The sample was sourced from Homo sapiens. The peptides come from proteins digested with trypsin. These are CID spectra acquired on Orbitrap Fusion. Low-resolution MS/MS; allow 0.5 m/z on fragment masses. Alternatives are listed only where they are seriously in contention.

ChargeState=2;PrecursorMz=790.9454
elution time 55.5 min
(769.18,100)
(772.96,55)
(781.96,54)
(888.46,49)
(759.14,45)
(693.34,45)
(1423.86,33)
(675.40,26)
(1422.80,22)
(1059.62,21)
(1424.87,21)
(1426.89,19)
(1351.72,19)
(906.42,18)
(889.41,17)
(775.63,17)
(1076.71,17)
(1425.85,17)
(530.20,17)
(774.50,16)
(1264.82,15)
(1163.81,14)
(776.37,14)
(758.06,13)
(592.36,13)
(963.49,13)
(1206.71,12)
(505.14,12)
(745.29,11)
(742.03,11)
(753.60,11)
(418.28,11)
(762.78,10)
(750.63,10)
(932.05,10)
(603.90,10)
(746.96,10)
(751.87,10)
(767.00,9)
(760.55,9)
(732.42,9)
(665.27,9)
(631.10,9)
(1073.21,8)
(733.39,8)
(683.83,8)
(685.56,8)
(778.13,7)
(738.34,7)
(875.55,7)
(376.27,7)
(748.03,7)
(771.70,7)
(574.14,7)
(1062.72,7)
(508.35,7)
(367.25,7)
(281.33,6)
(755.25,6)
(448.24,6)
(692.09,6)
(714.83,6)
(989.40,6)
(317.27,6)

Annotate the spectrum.
y7 888.46, y9 +ST 1076.71, y10 +S 1163.81, y11 +T 1264.82, b1 +(tmt)-S 317.27, b2 +T 418.28, b3 +S 505.14, b4 +S 592.36, b5 +T 693.34, b8 +PVK(ac) 1059.62, b9 +F 1206.71, b9^2+ 603.90, y6-17 774.50, a5 665.27, b5-18 or y5-17 675.40, prec-18^2+ 781.96

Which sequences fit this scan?
1. (tmt)-STSSTPVK(ac)FISR (0.99)

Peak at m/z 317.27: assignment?
m/z 317.27 is assigned as b1, that is, the first residue (S), charge 1+.

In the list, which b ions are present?
b1, b2, b3, b4, b5, b8 and b9.

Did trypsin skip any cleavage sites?
Missed cleavages: none.